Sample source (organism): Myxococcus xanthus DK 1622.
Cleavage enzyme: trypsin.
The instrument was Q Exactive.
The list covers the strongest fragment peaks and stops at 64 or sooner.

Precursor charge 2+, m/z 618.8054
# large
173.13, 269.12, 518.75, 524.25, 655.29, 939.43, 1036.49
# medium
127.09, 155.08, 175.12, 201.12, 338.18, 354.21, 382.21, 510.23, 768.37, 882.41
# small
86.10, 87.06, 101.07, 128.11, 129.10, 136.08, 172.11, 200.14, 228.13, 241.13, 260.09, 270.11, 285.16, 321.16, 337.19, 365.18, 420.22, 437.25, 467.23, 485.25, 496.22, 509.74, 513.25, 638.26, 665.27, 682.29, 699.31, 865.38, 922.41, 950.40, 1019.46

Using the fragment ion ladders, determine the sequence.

Precursor m/z 618.8054, charge 2+, neutral mass 1235.596 Da.

y ions read from the C-terminal end; the starting point is water plus a proton (19.018):
y1 175.12: +156.10 = R
y2 338.18: +163.06 = Y
y3 467.23: +129.05 = E
y4 524.25: +57.02 = G
y5 655.29: +131.04 = M
y6 768.37: +113.08 = L/I
y7 882.41: +114.04 = N
y8 939.43: +57.02 = G
y9 1036.49: +97.06 = P
From the last y ion to the whole peptide (MH+): 200.11 = a gap that fits L/I + S, or T + V (order open)

So far the sequence reads (200.11 Da)PGNLMGEYR, with masses in place of the unread parts. Leu and Ile weigh the same, so both are written L.

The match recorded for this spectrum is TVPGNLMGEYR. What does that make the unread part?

200.11: TV, 200.116 by calculation
The peptide's calculated mass is 1235.597 Da.

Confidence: confident, 99%
Peak identities:
mz,ion
86.10,imm(L/I)
87.06,imm(N)
127.09,int. PG-CO
136.08,imm(Y)
155.08,int. PG
173.13,a2+
175.12,y1+
200.14,int. NL-CO
201.12,b2+
228.13,int. NL
269.12,int. PGN
285.16,int. GNL
321.16,y2-NH3+
337.19,b4-H2O+
338.18,y2+
382.21,int. PGNL
467.23,y3+
509.74,y9-H2O++
510.23,y9-NH3++
513.25,int. PGNLM
518.75,y9++
524.25,y4+
638.26,y5-NH3+
655.29,y5+
768.37,y6+
865.38,y7-NH3+
882.41,y7+
922.41,y8-NH3+
939.43,y8+
1019.46,y9-NH3+
1036.49,y9+